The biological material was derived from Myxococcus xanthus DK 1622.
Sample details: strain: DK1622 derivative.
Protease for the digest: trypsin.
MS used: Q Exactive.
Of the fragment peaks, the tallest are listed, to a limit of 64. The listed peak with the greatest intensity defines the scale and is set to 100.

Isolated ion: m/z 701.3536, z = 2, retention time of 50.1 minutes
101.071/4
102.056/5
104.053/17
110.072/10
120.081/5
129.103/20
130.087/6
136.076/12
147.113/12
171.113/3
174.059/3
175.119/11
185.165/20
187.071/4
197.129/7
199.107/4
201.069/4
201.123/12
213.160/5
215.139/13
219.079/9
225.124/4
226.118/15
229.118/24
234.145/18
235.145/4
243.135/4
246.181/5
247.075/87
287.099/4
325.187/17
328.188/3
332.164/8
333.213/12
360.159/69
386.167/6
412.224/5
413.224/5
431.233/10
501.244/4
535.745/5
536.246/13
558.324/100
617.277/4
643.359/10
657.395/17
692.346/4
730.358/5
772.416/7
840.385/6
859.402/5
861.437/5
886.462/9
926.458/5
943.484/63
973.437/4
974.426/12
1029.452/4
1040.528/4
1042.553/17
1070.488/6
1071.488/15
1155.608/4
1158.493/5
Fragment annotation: 147.11 [y1], 234.15 [y2], 333.21 [y3], 558.32 [y5], 657.40 [y6], 772.42 [y7], 886.46 [y8], 943.48 [y9], 1042.55 [y10], 247.08 [b2], 360.16 [b3], 129.10 [y1-H2O], 130.09 [y1-NH3], 926.46 [y9-NH3], 219.08 [a2], 332.16 [a3], 692.35 [precursor-H2O^2+], 185.17 [internal LV-CO], 197.13 [internal VP], 201.12 [internal DL-CO], 213.16 [internal LV], 226.12 [internal PQ], 229.12 [internal DL], 287.10 [internal GND], 325.19 [internal VPQ], 328.19 [internal DLV], 386.17 [internal VGND], 101.07 [imm Q], 104.05 [imm M]
Interpretation: MDLVGNDVPQVSK (confidence 0.99)
PTMs: none
Chemical formula: C59H100N16O21S
Explained intensity: 73%
Bond coverage: 10 of 12
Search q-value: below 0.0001
From protein: L-lysine 2,3-aminomutase (MXAN_4699, Q1D3A8)
Residues: 174-186
Organism: Myxococcus xanthus
Measured neutral mass: 1400.693 Da